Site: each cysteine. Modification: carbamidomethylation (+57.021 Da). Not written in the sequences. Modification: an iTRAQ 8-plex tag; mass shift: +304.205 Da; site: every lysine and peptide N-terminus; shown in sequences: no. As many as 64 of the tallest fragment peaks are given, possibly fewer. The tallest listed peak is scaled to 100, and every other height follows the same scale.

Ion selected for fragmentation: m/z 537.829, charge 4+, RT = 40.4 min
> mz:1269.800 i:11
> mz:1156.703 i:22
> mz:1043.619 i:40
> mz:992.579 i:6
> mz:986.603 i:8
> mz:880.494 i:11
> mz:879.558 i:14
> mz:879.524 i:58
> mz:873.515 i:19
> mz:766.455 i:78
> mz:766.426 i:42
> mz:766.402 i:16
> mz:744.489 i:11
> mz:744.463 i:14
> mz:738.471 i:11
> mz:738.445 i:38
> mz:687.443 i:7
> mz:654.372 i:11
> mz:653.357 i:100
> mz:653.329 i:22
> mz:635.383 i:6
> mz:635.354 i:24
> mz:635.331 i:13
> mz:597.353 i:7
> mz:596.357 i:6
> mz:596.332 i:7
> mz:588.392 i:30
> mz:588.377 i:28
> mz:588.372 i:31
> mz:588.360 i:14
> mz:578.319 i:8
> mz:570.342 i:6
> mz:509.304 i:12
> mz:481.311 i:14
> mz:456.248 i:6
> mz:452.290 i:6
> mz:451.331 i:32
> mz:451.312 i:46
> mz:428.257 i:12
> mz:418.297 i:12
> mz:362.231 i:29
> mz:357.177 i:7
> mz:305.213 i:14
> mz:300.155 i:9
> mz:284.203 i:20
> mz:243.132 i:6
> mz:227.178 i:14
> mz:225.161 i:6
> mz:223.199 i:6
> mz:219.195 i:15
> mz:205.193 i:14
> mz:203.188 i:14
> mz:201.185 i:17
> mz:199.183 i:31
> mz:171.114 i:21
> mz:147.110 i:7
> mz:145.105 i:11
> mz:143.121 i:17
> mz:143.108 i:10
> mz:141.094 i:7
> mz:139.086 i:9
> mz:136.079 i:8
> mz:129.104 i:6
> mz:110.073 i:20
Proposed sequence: GFSGLLIIGLEGVHK, probability 99%
Elemental formula: C86[13C]14H166N24[15N]2O25; Monoisotopic mass: 2147.2928 Da; Explained intensity: 54%; Backbone bonds with an ion: 14 of 14; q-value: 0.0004; Organism: Felis catus; Observed mass: 2147.287 Da; Residues whose order the peaks leave open: none
Fragment annotation:
mz,ion
451.312,y1 +K
588.377,y2 +H
687.443,y3 +V
744.463,y4 +G
873.515,y5 +E
986.603,y6 +L
1043.619,y7 +G
1156.703,y8 +I
1269.800,y9 +I
635.383,y9²⁺
596.357,y14³⁺
362.231,b1 +G
509.304,b2 +F
596.332,b3 +S
653.357,b4 +G
766.426,b5 +L
879.524,b6 +L
428.257,y5-H2O²⁺
570.342,y8-NH3²⁺
578.319,b3-H2O
635.354,b4-H2O
481.311,a2
738.445,a5
171.114,internal-GL
243.132,internal-LE
300.155,internal-GLE
357.177,internal-GLEG
110.073,imm(H)
305.213,intact tag

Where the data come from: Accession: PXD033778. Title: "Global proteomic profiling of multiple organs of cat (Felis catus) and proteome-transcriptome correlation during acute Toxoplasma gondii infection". The sample analysed here came from Felis catus. Sample details: time: 7 days post-infection. Peptides were generated by digestion with trypsin. Spectra from TripleTOF 5600.